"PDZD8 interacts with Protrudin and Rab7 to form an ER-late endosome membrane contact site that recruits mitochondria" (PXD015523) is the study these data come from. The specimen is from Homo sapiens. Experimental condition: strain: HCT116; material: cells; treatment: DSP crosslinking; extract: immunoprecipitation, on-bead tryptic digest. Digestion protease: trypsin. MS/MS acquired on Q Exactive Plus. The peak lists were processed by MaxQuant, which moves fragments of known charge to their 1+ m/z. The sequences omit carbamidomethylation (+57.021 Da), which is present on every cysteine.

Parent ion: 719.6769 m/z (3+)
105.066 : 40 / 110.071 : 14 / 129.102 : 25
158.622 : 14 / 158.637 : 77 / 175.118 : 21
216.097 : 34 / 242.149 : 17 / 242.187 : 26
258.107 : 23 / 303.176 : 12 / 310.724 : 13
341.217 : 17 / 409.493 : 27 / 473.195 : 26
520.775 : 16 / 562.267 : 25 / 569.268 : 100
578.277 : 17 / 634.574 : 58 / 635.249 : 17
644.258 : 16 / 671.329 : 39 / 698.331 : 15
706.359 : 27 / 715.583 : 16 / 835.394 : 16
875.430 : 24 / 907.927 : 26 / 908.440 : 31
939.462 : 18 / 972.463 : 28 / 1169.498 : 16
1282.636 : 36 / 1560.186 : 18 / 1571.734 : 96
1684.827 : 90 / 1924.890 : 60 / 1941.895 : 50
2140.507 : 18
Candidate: SQQEICEQLNINHM(ox)IQR
Assignment confidence: 0.90
Runners-up: nothing close
Modifications: oxidation on M14 | Calculated monoisotopic mass: 2156.0103 Da | Share of listed intensity explained: 36% | Cleavages seen: 6 of 16 | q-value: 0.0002
Assignments:
1571.734,y12
1684.827,y13
1924.890,y15-NH3
1941.895,y15
216.097,b2
706.359,y11²⁺
473.195,b4
175.118,y1
341.217,internal LNI
110.071,Imm-H
303.176,y2